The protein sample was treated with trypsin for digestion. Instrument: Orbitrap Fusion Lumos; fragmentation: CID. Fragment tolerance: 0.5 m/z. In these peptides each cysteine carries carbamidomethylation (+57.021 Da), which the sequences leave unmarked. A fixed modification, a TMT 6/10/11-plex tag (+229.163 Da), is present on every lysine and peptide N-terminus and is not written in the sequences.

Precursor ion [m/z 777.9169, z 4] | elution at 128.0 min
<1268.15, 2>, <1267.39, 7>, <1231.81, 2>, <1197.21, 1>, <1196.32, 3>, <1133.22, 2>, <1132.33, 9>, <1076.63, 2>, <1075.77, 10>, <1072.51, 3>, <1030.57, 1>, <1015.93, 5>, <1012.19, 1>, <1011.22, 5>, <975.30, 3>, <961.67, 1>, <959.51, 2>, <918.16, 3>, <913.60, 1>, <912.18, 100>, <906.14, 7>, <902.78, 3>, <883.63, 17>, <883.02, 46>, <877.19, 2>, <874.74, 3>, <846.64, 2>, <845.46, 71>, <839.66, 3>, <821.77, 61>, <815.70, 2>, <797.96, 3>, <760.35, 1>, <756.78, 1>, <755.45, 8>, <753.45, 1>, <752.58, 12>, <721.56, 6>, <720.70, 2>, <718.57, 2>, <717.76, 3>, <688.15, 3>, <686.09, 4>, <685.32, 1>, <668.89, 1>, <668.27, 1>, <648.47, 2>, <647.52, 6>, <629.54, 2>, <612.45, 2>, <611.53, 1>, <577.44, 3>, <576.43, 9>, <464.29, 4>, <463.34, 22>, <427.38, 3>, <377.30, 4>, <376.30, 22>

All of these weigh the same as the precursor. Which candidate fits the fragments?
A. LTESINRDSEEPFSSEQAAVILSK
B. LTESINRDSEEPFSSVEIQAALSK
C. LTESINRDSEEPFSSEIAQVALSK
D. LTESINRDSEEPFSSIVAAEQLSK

B, LTESINRDSEEPFSSVEIQAALSK.

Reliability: firm
Interpreted peaks: 376.30 [y1], 377.30 [y1 M+1], 463.34 [y2], 464.29 [y2 M+1], 576.43 [y3], 577.44 [y3 M+1], 647.52 [y4], 648.47 [y4 M+1], 688.15 [b10++], 752.58 [b11++], 874.74 [b13++], 918.16 [b14++], 1011.22 [b16++], 1075.77 [b17++], 1132.33 [b18++], 1196.32 [b19++], 1267.39 [b21++]